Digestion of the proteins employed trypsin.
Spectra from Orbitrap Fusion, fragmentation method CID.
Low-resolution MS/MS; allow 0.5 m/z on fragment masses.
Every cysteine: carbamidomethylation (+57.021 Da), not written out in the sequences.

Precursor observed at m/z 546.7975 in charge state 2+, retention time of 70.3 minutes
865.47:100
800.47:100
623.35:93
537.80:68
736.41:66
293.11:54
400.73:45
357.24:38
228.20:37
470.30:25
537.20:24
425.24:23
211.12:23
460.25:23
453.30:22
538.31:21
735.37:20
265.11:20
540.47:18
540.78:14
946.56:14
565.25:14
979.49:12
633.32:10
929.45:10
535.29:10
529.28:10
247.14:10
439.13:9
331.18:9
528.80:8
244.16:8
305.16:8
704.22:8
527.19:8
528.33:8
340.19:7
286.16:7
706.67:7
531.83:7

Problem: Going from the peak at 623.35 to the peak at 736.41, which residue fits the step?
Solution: The gap equals 113.06 and corresponds to leucine or isoleucine (L/I), which has a residue mass of 113.08.

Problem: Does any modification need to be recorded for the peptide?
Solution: The answer is no.

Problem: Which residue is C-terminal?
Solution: Residue: lysine (K).

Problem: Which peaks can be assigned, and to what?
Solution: {"331.18": "y3 +AIK", "460.25": "y4 +E", "623.35": "y5 +Y", "736.41": "y6 +L", "865.47": "y7 +E", "979.49": "y8 +N", "228.20": "b2 +LN", "357.24": "b3 +E", "470.30": "b4 +L", "633.32": "b5 +Y", "946.56": "b8 +EAI", "211.12": "b2-NH3", "340.19": "b3-NH3", "453.30": "b4-NH3", "929.45": "b8-NH3", "537.80": "p-H2O²⁺"}

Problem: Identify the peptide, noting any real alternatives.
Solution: LNELYEAIK, confident, 99%

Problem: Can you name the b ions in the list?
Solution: b2, b3, b4, b5 and b8.

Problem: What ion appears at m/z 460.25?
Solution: m/z 460.25 represents y4, namely the last 4 residues (EAIK), charge 1+.

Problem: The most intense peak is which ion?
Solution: The peak at m/z 865.47 is assigned to y7, which represents the last 7 residues (ELYEAIK), charge 1+.